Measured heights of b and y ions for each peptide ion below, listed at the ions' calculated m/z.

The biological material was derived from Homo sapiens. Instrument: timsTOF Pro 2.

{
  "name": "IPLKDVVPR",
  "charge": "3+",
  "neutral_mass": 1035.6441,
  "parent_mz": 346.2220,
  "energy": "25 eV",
  "peaks": [[272.172, 31, "y2"], [357.219, 55, "y6^2"], [371.240, 67, "y3"], [462.287, 26, "y8^2"], [470.309, 40, "y4"], [567.350, 36, "b5"], [585.336, 72, "y5"], [666.419, 22, "b6"], [713.430, 100, "y6"], [826.515, 78, "y7"]]
}

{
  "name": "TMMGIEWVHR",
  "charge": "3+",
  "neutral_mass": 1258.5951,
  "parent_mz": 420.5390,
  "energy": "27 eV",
  "peaks": [[411.246, 95, "y3"], [514.261, 73, "y8^2"], [597.326, 53, "y4"], [726.368, 80, "y5"], [839.452, 73, "y6"], [896.474, 100, "y7"]]
}

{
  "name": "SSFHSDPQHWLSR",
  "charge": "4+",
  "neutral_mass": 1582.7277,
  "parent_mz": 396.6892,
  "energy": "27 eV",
  "peaks": [[349.690, 6, "y5^2"], [375.235, 40, "y3"], [459.199, 29, "b4"], [561.314, 53, "y4"], [563.275, 70, "y9^2"], [698.373, 100, "y5"], [826.432, 52, "y6"], [923.485, 54, "y7"], [1209.507, 6, "b10"]]
}

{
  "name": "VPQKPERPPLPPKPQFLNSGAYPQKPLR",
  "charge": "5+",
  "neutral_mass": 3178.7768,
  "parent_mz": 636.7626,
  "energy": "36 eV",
  "peaks": [[369.735, 41, "y6^2"], [385.256, 21, "y3"], [451.266, 53, "y7^2"], [513.351, 19, "y4"], [558.812, 46, "y10^2"], [615.833, 38, "y11^2"], [641.409, 28, "y5"], [738.462, 100, "y6"], [745.909, 43, "y13^2"], [835.478, 30, "b7"], [845.494, 27, "b15^2"], [901.525, 46, "y7"], [922.513, 34, "y16^2"], [972.562, 15, "y8"], [1019.565, 45, "y18^2"], [1029.584, 18, "y9"], [1032.591, 30, "b18^2"], [1116.616, 36, "y10"], [1124.634, 32, "y20^2"], [1140.137, 52, "b21^2"], [1142.668, 25, "b10"], [1173.160, 43, "y21^2"], [1230.659, 23, "y11"]]
}

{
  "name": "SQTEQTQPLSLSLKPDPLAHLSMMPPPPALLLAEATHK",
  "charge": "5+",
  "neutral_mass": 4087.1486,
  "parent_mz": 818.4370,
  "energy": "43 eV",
  "peaks": [[317.146, 27, "b3"], [446.188, 27, "b4"], [456.257, 10, "y4"], [582.343, 58, "y11^2"], [585.299, 34, "y5"], [630.869, 20, "y12^2"], [656.336, 100, "y6"], [675.294, 22, "b6"], [679.396, 34, "y13^2"], [727.922, 62, "y14^2"], [769.420, 23, "y7"], [771.412, 29, "b14^2"], [803.353, 31, "b7"], [882.504, 27, "y8"], [995.588, 36, "y9"], [1066.625, 25, "y10"], [1163.678, 33, "y11"], [1260.731, 4, "y12"], [1317.667, 41, "b24^2"]]
}

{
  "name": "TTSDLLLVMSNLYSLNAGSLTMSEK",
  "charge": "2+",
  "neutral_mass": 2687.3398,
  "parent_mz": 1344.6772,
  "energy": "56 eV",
  "peaks": [[363.187, 71, "y3"], [405.162, 42, "b4"], [494.228, 31, "y4"], [518.246, 84, "b5"], [595.276, 31, "y5"], [631.330, 100, "b6"], [708.360, 93, "y6"], [744.414, 76, "b7"], [795.392, 31, "y7"], [843.482, 33, "b8"], [852.413, 77, "y8"], [923.450, 36, "y9"], [974.523, 35, "b9"], [1037.493, 26, "y10"], [1061.555, 37, "b10"], [1150.577, 33, "y11"], [1175.598, 51, "b11"], [1237.609, 31, "y12"], [1288.682, 12, "b12"], [1400.673, 29, "y13"], [1451.745, 46, "b13"], [1513.757, 26, "y14"], [1538.777, 34, "b14"], [1627.800, 29, "y15"]]
}

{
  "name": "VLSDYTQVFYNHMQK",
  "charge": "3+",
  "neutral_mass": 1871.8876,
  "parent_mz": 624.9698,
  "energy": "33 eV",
  "peaks": [[543.271, 21, "y4"], [597.790, 31, "y9^2"], [648.314, 19, "y10^2"], [657.314, 47, "y5"], [729.845, 22, "y11^2"], [787.359, 47, "y12^2"], [807.388, 100, "b7"], [820.377, 17, "y6"], [830.875, 41, "y13^2"], [887.417, 31, "y14^2"], [967.445, 17, "y7"], [1066.514, 28, "y8"], [1194.572, 18, "y9"], [1295.620, 24, "y10"]]
}

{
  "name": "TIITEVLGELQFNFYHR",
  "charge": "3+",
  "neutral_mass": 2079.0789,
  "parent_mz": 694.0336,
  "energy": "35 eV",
  "peaks": [[215.139, 25, "b2"], [429.271, 24, "b4"], [475.241, 50, "y3"], [558.313, 24, "b5"], [622.310, 4, "y4"], [627.307, 28, "y9^2"], [655.817, 100, "y10^2"], [657.382, 5, "b6"], [712.359, 27, "y11^2"], [736.353, 36, "y5"], [761.894, 27, "y12^2"], [826.415, 39, "y13^2"], [876.939, 88, "y14^2"], [883.421, 33, "y6"], [933.481, 39, "y15^2"], [1011.480, 31, "y7"], [1124.564, 19, "y8"], [1253.606, 27, "y9"], [1310.628, 23, "y10"], [1423.712, 13, "y11"]]
}

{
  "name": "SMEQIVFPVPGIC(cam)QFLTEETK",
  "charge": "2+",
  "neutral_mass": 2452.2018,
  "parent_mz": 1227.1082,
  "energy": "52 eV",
  "peaks": [[348.122, 66, "b3"], [476.181, 74, "b4"], [589.265, 100, "b5"], [607.293, 39, "y5"], [688.333, 93, "b6"], [835.402, 75, "b7"], [867.446, 66, "y7"], [932.455, 49, "b8"], [1031.523, 34, "b9"], [1422.693, 33, "y12"]]
}